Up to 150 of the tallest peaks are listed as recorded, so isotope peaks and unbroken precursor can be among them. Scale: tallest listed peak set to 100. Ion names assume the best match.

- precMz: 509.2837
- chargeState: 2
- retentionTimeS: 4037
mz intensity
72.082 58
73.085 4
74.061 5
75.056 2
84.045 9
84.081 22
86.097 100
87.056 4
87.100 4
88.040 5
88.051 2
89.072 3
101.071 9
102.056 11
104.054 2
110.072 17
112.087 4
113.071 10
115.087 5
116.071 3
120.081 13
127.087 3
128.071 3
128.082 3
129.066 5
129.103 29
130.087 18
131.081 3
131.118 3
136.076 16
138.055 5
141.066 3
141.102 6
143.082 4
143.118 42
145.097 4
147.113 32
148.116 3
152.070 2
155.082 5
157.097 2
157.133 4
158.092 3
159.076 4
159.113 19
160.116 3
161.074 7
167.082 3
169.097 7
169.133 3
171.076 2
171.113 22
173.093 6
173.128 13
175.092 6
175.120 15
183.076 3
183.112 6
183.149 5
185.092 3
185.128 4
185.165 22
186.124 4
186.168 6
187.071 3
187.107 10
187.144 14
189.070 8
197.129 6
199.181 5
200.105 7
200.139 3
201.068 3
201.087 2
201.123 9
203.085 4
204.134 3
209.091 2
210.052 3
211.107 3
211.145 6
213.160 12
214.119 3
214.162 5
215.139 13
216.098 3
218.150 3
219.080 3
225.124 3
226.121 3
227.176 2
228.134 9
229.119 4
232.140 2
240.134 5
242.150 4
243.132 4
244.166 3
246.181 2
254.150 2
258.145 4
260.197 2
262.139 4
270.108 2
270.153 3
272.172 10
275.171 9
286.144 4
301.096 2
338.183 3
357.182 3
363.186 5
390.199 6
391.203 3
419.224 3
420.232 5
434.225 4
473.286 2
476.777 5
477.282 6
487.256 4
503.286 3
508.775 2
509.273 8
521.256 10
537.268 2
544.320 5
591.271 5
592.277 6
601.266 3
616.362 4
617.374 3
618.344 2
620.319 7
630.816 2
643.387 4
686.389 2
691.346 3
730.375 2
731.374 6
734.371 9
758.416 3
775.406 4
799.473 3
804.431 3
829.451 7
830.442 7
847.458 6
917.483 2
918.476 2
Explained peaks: {"147.113": "y1+", "262.139": "y2+", "363.186": "y3+", "434.225": "y4+", "521.256": "y5+", "620.319": "y6+", "734.371": "y7+", "847.458": "y8+", "171.113": "b2+", "129.103": "y1-H2O+", "130.087": "y1-NH3+", "829.451": "y8-H2O+", "143.118": "a2+", "240.134": "int(VSA-H2O)", "258.145": "int(VSA)", "72.082": "immonium V", "74.061": "immonium T", "84.081": "immonium K-NH3", "86.097": "immonium L/I", "87.056": "immonium N", "88.040": "immonium D", "73.085": "immonium V M+1", "87.100": "immonium L/I M+1", "148.116": "y1+ M+1"}
Top hit: GILNVSATDK
Probability: 99%
Alternatives: nothing close
Modified residues: none
Monoisotopic mass: 1016.5502 Da
Intensity explained: 39%
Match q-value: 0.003
Species: Caenorhabditis elegans
Peptide ends: one end was not made by the enzyme

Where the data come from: The study's record names Caenorhabditis elegans and Homo sapiens. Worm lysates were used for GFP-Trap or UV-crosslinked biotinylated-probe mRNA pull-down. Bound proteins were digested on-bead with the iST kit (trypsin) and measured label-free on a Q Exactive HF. Protein digestion was performed with trypsin. Which instrument and fragmentation? Q Exactive HF and HCD.